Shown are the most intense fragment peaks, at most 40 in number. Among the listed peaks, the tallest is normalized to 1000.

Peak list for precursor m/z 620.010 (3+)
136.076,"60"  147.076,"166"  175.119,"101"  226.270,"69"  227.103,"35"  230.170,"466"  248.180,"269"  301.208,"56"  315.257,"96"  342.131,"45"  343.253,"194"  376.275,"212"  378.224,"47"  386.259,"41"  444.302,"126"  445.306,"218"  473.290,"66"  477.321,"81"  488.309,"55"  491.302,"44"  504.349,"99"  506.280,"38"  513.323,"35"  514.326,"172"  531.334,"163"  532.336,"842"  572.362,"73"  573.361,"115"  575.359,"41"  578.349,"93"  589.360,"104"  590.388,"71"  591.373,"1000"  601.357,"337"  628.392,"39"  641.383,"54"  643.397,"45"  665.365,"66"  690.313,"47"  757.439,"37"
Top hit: (tmt)-TAAVANSM(ox)NYLTK(tmt)
Match confidence: good, 90%
Calculated mass: 1857.0072 Da | Cleavages seen: 6 of 12 | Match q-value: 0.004 | Protein: UDP-glucose:glycoprotein glucosyltransferase 1 (UGGT1, Q9NYU2) | Protein positions: 732-744 | Precursor neutral mass: 1857.008 Da | Order not fixed by the main ion series: T1-A3, S7-L11
Peaks accounted for: 136.076 is immonium Y, 230.170 is tag ion, 376.275 is y1, 473.290 is b3, 477.321 is y2, 572.362 is b4, 643.397 is b5, 757.439 is b6

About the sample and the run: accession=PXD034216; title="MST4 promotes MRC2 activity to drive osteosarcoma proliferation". The analysed material came from Homo sapiens. Recorded for this sample: strain: SaOS-2; material: osteosarcoma cells; tmt mix: MST4 overexpression and empty vector control, three replicates each. Digestion enzyme: trypsin. For these measurements the instrument was Orbitrap Fusion and fragmentation was done by HCD.